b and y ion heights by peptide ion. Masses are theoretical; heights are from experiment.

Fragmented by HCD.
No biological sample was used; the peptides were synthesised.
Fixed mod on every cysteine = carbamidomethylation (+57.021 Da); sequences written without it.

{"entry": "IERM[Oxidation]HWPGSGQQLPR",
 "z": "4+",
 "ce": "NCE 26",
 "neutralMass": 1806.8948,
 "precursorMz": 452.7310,
 "peak_list": {"136.589": [4, "y2^2"], "175.119": [18, "y1"], "193.132": [2, "y3^2"], "257.161": [3, "y4^2"], "272.172": [100, "y2"], "341.832": [1, "b8^3"], "342.168": [2, "b5^2"], "385.256": [48, "y3"], "389.850": [2, "b10^3"], "399.235": [2, "b3"], "421.728": [3, "y8^2"], "432.536": [6, "b11^3"], "435.208": [13, "b6^2"], "470.254": [4, "y9^2"], "483.734": [1, "b7^2"], "512.245": [15, "b8^2"], "513.314": [48, "y4"], "555.761": [18, "b9^2"], "563.294": [2, "y10^2"], "565.611": [2, "y14^3"], "584.272": [45, "b10^2"], "648.301": [47, "b11^2"], "683.329": [11, "b5"], "712.330": [26, "b12^2"], "869.409": [18, "b6"]}}

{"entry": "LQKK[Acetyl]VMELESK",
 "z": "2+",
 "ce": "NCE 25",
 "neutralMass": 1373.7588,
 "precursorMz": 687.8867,
 "peak_list": {"147.113": [15, "y1"], "234.145": [39, "y2"], "242.150": [50, "b2"], "363.187": [5, "y3"], "370.245": [4, "b3"], "476.271": [17, "y4"], "540.350": [26, "b4"], "567.315": [100, "y9^2"], "605.314": [11, "y5"], "631.345": [23, "y10^2"], "639.419": [18, "b5"], "736.355": [29, "y6"], "770.459": [4, "b6"], "835.423": [38, "y7"], "899.502": [12, "b7"], "1005.529": [60, "y8"], "1012.586": [11, "b8"], "1133.623": [64, "y9"], "1141.629": [20, "b9"], "1228.661": [5, "b10"]}}

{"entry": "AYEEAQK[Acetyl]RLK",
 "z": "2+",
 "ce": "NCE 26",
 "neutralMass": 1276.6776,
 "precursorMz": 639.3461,
 "peak_list": {"147.113": [30, "y1"], "235.108": [47, "b2"], "393.253": [7, "y6^2"], "416.298": [9, "y3"], "457.775": [30, "y7^2"], "509.751": [13, "b8^2"], "522.296": [100, "y8^2"], "586.404": [10, "y4"], "603.828": [68, "y9^2"], "714.462": [30, "y5"], "785.499": [43, "y6"], "862.394": [33, "b7"], "914.542": [41, "y7"], "1018.495": [11, "b8"], "1043.584": [70, "y8"], "1131.579": [10, "b9"]}}

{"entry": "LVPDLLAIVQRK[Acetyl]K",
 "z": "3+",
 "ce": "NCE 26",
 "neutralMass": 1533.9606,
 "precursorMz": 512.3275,
 "peak_list": {"213.160": [8, "b2"], "499.329": [2, "y8^2"], "555.872": [6, "y9^2"], "601.378": [1, "y4"], "613.385": [7, "y10^2"], "661.911": [100, "y11^2"], "700.446": [2, "y5"], "813.531": [1, "y6"], "884.568": [2, "y7"]}}